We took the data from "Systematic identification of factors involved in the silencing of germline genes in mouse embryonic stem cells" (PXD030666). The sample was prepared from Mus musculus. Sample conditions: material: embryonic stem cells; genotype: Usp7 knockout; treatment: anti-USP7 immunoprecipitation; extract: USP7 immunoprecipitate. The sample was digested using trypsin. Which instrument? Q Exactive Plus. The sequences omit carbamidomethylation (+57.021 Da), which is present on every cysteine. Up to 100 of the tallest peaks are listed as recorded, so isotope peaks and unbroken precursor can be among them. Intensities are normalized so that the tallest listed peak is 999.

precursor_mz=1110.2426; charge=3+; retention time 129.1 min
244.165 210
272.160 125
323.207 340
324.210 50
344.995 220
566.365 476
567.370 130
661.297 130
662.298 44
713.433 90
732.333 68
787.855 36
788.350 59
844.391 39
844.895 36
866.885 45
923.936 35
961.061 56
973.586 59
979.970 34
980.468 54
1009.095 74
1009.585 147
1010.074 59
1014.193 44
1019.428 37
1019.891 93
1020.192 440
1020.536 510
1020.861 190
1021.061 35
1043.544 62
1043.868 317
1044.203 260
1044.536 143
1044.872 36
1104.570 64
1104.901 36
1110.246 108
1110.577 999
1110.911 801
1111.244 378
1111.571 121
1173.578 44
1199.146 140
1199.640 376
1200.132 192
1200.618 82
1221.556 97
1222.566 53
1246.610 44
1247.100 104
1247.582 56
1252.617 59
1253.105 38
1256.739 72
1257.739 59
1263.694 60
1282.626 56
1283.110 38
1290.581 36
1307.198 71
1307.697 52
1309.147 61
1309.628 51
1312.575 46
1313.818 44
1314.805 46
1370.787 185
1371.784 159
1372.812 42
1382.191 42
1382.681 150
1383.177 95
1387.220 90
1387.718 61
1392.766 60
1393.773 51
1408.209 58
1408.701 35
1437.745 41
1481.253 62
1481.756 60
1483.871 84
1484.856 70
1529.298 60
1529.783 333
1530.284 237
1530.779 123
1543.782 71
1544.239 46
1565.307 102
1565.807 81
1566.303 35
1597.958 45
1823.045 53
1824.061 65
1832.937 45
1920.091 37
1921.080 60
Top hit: unknown
Neutral mass: 3327.706 Da